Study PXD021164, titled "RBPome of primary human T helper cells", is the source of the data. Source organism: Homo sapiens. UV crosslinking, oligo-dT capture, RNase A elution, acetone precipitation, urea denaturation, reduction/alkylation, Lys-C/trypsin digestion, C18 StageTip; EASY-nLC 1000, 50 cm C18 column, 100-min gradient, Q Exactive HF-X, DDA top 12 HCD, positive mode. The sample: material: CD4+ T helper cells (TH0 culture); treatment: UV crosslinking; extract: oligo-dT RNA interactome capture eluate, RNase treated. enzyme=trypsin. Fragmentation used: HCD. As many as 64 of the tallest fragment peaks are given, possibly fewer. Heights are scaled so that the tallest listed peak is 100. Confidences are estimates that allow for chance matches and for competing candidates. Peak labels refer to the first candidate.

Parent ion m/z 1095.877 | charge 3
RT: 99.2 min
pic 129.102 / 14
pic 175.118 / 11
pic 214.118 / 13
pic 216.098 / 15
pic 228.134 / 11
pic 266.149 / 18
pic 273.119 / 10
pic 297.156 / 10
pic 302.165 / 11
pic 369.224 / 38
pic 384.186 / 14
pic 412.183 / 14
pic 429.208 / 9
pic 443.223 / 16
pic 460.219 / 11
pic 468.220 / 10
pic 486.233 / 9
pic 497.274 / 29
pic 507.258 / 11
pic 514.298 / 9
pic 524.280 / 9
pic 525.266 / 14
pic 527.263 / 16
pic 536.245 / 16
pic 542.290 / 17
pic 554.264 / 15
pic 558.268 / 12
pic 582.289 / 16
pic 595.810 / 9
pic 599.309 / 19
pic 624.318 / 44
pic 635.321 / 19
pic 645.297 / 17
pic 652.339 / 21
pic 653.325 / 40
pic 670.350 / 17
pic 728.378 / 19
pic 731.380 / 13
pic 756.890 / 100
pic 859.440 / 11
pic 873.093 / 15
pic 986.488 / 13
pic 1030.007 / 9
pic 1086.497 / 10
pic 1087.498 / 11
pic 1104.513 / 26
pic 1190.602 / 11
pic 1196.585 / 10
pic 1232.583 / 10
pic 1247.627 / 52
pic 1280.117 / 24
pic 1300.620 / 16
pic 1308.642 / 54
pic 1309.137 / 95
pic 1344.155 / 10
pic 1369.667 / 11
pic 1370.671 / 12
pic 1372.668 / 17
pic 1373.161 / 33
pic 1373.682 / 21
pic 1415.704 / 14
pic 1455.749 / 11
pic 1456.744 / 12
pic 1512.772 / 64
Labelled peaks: y(1) +R = 175.118 | y(3) +PP = 369.224 | y(6) +NTF = 731.380 | y(7) +Q = 859.440 | y(8)++ +H(+57.02) = 527.263 | y(10) +PP = 1247.627 | y(10)++ = 624.318 | y(12) +PA = 1415.704 | y(13) +P = 1512.772 | y(13)++ = 756.890 | y(17)++ = 986.488 | y(18)++ +S = 1030.007 | y(24)++ = 1308.642 | y(25)++ +A = 1344.155 | y(26)++ +G = 1372.668 | b(3) +VGG = 214.118 | b(5) +TN = 429.208 | b(6) +L = 542.290 | b(7) +G = 599.309 | b(8) +A = 670.350 | b(4)-H2O = 297.156 | b(5)-NH3 = 412.183 | b(6)-H2O = 524.280 | b(6)-NH3 = 525.266 | b(7)-NH3 = 582.289 | b(8)-H2O = 652.339 | b(8)-NH3 = 653.325 | a(2) = 129.102 | a(6) = 514.298 | internal TN = 216.098 | internal NL = 228.134 | internal PPA = 266.149 | internal GTN = 273.119 | internal QSPF = 460.219 | internal PGAFGQ = 558.268 | y(24)++ M+1 = 1309.137 | y(26)++ M+1 = 1373.161
Assignment: VGGTNLGAPGAFGQSPFSQPPAPPH(+57.02)QNTFPPR
Conf.: uncertain
Observed mass: 3284.609 Da